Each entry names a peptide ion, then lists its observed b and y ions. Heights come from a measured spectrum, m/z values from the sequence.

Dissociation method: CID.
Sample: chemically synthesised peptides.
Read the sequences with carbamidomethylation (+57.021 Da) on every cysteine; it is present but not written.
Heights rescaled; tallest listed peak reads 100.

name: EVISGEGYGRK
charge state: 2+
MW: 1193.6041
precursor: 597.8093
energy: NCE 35
# mass | I | annotation
229.118 | 19 | b2
342.202 | 6 | b3
355.185 | 3 | y6++
360.235 | 11 | y3
383.696 | 8 | y7++
427.212 | 36 | y8++
429.234 | 3 | b4
483.754 | 100 | y9++
486.256 | 2 | b5
523.299 | 8 | y4
524.757 | 2 | b10++
533.288 | 22 | y10++
580.320 | 76 | y5
615.298 | 2 | b6
672.320 | 1 | b7
709.363 | 10 | y6
766.384 | 35 | y7
835.383 | 6 | b8
853.416 | 75 | y8
966.500 | 26 | y9
1048.506 | 6 | b10

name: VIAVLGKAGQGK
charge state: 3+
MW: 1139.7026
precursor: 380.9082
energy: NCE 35
# mass | I | annotation
213.160 | 13 | b2
284.197 | 1 | b3
323.188 | 2 | y7++
429.264 | 5 | y9++
460.251 | 1 | y5
464.782 | 100 | y10++
521.324 | 9 | y11++

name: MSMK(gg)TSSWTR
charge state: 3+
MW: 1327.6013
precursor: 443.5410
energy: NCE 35
# mass | I | annotation
175.119 | 5 | y1
219.080 | 15 | b2
231.627 | 12 | y3++
275.143 | 11 | y4++
276.167 | 24 | y2
296.633 | 7 | b4++
318.659 | 11 | y5++
347.157 | 16 | b5++
350.120 | 5 | b3
369.182 | 14 | y6++
390.673 | 21 | b6++
434.189 | 19 | b7++
462.246 | 53 | y3
490.251 | 22 | y7++
527.228 | 3 | b8++
549.278 | 58 | y4
555.772 | 60 | y8++
577.752 | 2 | b9++
592.258 | 12 | b4
599.288 | 100 | y9++
636.310 | 25 | y5
693.306 | 10 | b5
737.358 | 8 | y6
780.338 | 5 | b6
867.370 | 2 | b7

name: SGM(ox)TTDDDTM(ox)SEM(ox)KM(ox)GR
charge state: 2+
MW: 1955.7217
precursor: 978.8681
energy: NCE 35
# mass | I | annotation
379.176 | 20 | y3
507.271 | 13 | y4
609.218 | 40 | b6
654.306 | 27 | y5
724.245 | 13 | b7
783.349 | 13 | y6
833.324 | 13 | y14++
839.272 | 67 | b8
870.381 | 20 | y7
906.841 | 33 | y15++
940.320 | 13 | b9
1017.416 | 13 | y8
1087.355 | 7 | b10
1118.464 | 100 | y9
1233.491 | 47 | y10
1303.430 | 20 | b12
1348.518 | 47 | y11
1463.545 | 13 | y12

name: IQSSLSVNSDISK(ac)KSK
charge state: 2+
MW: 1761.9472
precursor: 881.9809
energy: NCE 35
# mass | I | annotation
329.182 | 3 | b3
362.240 | 9 | y3
416.214 | 7 | b4
467.764 | 4 | y8++
524.785 | 3 | y9++
529.298 | 7 | b5
532.345 | 6 | y4
574.320 | 4 | y10++
616.330 | 4 | b6
617.836 | 7 | y11++
619.377 | 36 | y5
674.378 | 11 | y12++
715.398 | 9 | b7
717.894 | 23 | y13++
732.461 | 47 | y6
761.410 | 79 | y14++
765.412 | 1 | b14++
808.928 | 6 | b15++
825.439 | 14 | y15++
829.441 | 9 | b8
847.488 | 25 | y7
916.473 | 6 | b9
934.520 | 34 | y8
1031.500 | 24 | b10
1048.563 | 100 | y9
1144.584 | 6 | b11
1147.632 | 48 | y10
1231.616 | 2 | b12
1234.664 | 91 | y11
1347.748 | 17 | y12
1401.722 | 3 | b13
1434.780 | 12 | y13
1521.812 | 41 | y14
1529.817 | 6 | b14
1616.849 | 6 | b15

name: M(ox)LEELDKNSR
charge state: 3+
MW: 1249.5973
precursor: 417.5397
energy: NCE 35
# mass | I | annotation
252.648 | 15 | y4++
261.127 | 8 | b2
310.162 | 15 | y5++
366.704 | 15 | y6++
376.194 | 15 | y3
390.169 | 85 | b3
431.225 | 23 | y7++
495.234 | 100 | b8++
552.288 | 54 | y9++

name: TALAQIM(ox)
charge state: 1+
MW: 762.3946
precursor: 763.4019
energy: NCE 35
# mass | I | annotation
279.137 | 16 | y2
286.176 | 8 | b3
357.213 | 10 | b4
407.196 | 21 | y3
478.233 | 30 | y4
485.272 | 38 | b5
591.317 | 39 | y5
598.356 | 100 | b6

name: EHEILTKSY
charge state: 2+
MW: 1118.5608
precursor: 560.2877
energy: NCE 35
# mass | I | annotation
182.081 | 20 | y1
267.109 | 40 | b2
269.113 | 60 | y2
396.151 | 30 | b3
397.208 | 40 | y3
469.751 | 50 | b8++
495.766 | 30 | y8++
498.256 | 60 | y4
509.235 | 20 | b4
611.340 | 100 | y5
622.320 | 30 | b5
723.367 | 20 | b6
724.424 | 60 | y6
851.462 | 40 | b7
853.467 | 80 | y7
990.525 | 60 | y8

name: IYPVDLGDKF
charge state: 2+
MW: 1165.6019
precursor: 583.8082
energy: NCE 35
# mass | I | annotation
277.155 | 26 | b2
445.735 | 81 | y8++
466.230 | 2 | y4
473.276 | 2 | b4
501.269 | 2 | b9++
527.266 | 4 | y9++
694.341 | 3 | y6
701.387 | 3 | b6
793.409 | 1 | y7
873.435 | 2 | b8
890.462 | 100 | y8
1001.530 | 5 | b9

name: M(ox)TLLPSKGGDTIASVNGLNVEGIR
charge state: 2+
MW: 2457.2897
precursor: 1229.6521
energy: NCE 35
# mass | I | annotation
475.258 | 4 | b4
573.336 | 4 | y5
687.378 | 8 | y6
857.484 | 54 | y8
900.484 | 8 | y18++
901.481 | 4 | b9
971.527 | 29 | y9
993.022 | 100 | b20++
1016.508 | 25 | b10
1049.069 | 29 | y21++
1070.595 | 8 | y10
1105.611 | 8 | y22++
1117.556 | 4 | b11
1156.134 | 4 | y23++
1157.627 | 29 | y11
1301.677 | 4 | b13
1341.749 | 8 | y13
1442.796 | 46 | y14
1487.777 | 8 | b15
1557.823 | 8 | y15
1601.820 | 4 | b16
1614.845 | 8 | y16
1671.866 | 42 | y17
1886.993 | 4 | y19
1984.046 | 38 | y20
1985.037 | 46 | b20

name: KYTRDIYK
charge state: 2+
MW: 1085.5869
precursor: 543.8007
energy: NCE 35
# mass | I | annotation
275.161 | 7 | b4++
292.166 | 10 | b2
310.176 | 26 | y2
332.674 | 5 | b5++
389.216 | 5 | b6++
398.222 | 5 | y6++
423.260 | 52 | y3
470.748 | 36 | b7++
479.753 | 86 | y7++
538.287 | 10 | y4
549.314 | 7 | b4
664.341 | 74 | b5
694.388 | 5 | y5
777.425 | 43 | b6
795.436 | 33 | y6
940.489 | 100 | b7
958.499 | 83 | y7

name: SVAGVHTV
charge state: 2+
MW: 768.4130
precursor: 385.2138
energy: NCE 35
# mass | I | annotation
187.108 | 38 | b2
258.145 | 6 | b3
292.164 | 3 | y6++
315.166 | 1 | b4
356.193 | 3 | y3
414.235 | 2 | b5
455.261 | 3 | y4
512.283 | 13 | y5
583.320 | 100 | y6
652.341 | 1 | b7